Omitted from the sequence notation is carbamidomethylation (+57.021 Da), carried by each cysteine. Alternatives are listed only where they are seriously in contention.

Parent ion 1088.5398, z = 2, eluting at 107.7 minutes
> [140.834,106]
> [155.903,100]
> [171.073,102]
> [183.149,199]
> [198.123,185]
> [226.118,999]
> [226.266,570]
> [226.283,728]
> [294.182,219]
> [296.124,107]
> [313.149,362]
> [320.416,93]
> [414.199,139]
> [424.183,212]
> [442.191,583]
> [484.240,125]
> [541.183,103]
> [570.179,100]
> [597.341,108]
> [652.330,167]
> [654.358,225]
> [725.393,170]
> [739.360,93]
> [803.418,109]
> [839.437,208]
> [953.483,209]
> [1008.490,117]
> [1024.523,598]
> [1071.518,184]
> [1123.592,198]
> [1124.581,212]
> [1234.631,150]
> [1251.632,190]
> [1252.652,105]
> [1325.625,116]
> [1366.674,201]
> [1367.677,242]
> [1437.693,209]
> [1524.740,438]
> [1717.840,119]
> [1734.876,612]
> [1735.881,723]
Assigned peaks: a2 = 198.123, b2 = 226.118, y2 = 294.182, b3-NH3 = 296.124, b3 = 313.149, a4 = 414.199, b4-H2O = 424.183, b4 = 442.191, internal PISAD = 484.240, y5 = 597.341, b6 = 652.330, y6 = 654.358, y7 = 725.393, b7 = 739.360, y8 = 839.437, y9 = 953.483, y10 = 1024.523, y11 = 1123.592, y12-NH3 = 1234.631, y12 = 1251.632, y13 = 1366.674, y13 iso1 = 1367.677, y14 = 1437.693, y15 = 1524.740, y17-NH3 = 1717.840, y17 = 1734.876, y17 iso1 = 1735.881
Peptide call: PQSEPISADQVANNAGGFVFK
ID confidence: very high
Modified residues: none | Calculated mass: 2175.0596 Da | Precursor mass error: +2.5 ppm | Intensity explained: 73% | Cleavages seen: 15 of 20 | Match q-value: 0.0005 | Cleavage: one end was not made by the enzyme

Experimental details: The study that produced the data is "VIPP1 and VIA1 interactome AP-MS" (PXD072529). The study covers Synechocystis sp. PCC 6803 and Chlamydomonas reinhardtii. Sample details: extract: co-immunoprecipitation eluate, in-gel trypsin digest. Protein digestion was performed with trypsin. How were the ions fragmented? By HCD.